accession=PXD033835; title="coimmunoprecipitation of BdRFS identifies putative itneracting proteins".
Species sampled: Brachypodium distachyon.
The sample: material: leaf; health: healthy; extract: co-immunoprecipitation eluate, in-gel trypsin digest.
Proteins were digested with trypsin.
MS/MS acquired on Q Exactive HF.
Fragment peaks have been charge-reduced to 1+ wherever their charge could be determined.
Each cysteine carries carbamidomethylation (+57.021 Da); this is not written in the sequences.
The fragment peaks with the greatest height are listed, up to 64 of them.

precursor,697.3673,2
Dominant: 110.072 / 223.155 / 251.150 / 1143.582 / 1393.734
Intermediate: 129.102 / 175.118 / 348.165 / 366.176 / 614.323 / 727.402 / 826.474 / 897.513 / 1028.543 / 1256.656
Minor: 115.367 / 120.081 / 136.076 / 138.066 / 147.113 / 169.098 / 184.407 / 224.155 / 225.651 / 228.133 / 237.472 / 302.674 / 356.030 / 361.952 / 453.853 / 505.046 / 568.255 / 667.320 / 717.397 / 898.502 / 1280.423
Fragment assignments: 110.07 Imm-H, 175.12 y1, 223.16 a2, 251.15 b2, 348.17 b3-H2O, 366.18 b3, 568.26 b5, 614.32 y6, 667.32 b6, 727.40 y7, 826.47 y8, 897.51 y9, 1028.54 y10, 1143.58 y11, 1256.66 y12
Possible peptides:
* HLDMAVLD(-h2o)GSVVR, probability 45%
* HLDMAVLDGS(-h2o)VVR, probability 40%
These differ only in where the modification sits.
Protein match: Uncharacterized protein (LOC100827723, I1IQE0)
Residues: 181-193
Taxon: Brachypodium distachyon